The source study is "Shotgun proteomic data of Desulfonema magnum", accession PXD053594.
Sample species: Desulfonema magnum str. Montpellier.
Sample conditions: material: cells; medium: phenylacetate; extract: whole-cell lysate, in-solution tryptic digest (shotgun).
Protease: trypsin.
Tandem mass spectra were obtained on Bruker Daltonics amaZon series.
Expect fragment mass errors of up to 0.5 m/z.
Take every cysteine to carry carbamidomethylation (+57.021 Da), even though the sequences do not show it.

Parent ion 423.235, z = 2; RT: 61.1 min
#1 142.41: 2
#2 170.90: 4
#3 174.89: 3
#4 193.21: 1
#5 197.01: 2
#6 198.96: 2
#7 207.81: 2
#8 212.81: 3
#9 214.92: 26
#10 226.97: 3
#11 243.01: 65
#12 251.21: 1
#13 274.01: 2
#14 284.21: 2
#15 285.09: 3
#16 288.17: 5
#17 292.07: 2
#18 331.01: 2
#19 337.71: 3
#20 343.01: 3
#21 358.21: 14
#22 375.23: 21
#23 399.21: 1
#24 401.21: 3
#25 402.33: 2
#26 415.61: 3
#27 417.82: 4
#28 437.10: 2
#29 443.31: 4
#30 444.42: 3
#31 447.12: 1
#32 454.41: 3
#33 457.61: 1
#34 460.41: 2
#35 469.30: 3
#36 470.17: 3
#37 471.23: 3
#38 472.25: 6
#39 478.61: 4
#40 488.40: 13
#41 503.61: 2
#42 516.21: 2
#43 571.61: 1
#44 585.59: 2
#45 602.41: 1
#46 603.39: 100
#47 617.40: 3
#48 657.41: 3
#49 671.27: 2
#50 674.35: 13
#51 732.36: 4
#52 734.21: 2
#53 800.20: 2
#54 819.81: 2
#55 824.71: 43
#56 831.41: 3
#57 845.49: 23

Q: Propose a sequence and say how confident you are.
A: IEDLSLR
Confidence: 0.99

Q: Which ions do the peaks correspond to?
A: {"243.01": "b_2+", "288.17": "y_2+", "358.21": "b_3+ or y_3-NH3+", "375.23": "y_3+", "443.31": "a_4+", "488.40": "y_4+", "603.39": "y_5+", "732.36": "y_6+"}

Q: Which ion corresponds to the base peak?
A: mz=603.39; ion=y_5+; description=the last 5 residues (DLSLR), charge 1+

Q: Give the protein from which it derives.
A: Pyruvate carboxylase subunit B, PycB-like (dnm_059070, A0A975GQF6), residues 27 to 33.

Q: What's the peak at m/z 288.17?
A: The peak at m/z 288.17 comes from y_2+, that is, the last 2 residues (LR), charge 1+.

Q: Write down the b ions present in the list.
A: b2.